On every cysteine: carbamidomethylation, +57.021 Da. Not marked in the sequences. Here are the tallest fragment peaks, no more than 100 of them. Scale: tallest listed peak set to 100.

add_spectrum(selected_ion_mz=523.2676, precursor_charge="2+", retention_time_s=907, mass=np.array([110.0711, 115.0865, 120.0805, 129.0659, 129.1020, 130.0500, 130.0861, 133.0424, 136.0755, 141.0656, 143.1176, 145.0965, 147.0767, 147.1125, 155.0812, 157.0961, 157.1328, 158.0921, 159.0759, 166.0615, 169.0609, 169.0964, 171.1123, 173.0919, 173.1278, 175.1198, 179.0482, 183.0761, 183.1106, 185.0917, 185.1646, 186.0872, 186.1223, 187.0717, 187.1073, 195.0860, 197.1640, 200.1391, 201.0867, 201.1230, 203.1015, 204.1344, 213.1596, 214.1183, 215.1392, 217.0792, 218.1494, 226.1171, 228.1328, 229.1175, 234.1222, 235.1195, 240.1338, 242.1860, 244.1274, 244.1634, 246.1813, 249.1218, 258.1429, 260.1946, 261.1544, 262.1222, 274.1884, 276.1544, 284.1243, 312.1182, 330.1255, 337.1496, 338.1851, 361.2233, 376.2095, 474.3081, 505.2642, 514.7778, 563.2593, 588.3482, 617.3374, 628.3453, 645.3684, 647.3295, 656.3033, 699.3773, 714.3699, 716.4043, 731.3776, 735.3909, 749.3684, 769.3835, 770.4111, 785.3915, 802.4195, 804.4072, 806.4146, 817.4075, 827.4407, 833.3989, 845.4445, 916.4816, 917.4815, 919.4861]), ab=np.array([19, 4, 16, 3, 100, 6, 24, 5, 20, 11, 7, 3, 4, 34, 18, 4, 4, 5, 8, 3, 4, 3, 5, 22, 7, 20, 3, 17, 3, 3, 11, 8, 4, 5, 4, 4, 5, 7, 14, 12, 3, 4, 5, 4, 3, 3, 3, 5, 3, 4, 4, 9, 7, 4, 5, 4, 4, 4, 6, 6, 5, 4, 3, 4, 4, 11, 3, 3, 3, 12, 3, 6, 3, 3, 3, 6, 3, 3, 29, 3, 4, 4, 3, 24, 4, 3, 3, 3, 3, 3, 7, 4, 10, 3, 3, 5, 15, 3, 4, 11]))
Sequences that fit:
  EAEAGNISVR (uncertain)
  EAEAGNLSVR (uncertain)
The sequence fits with Ile and with Leu.
Assigned peaks for the first candidate: 645.37: y6 | 716.40: y7 | 173.09: a2 | 175.12: y1 | 183.08: b2-H2O | 845.44: y8 | 201.09: b2 | 361.22: y3 | 312.12: b3-H2O | 474.31: y4 | 588.35: y5 | 158.09: y1-NH3 | 699.38: y7-NH3 | 274.19: y2 | 628.35: y6-NH3 | 827.44: y8-H2O | 916.48: y9 | 330.13: b3

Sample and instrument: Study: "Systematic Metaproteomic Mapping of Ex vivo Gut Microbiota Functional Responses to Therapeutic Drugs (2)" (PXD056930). Proteins were digested with trypsin. Data were collected with HCD fragmentation on Orbitrap Exploris 480.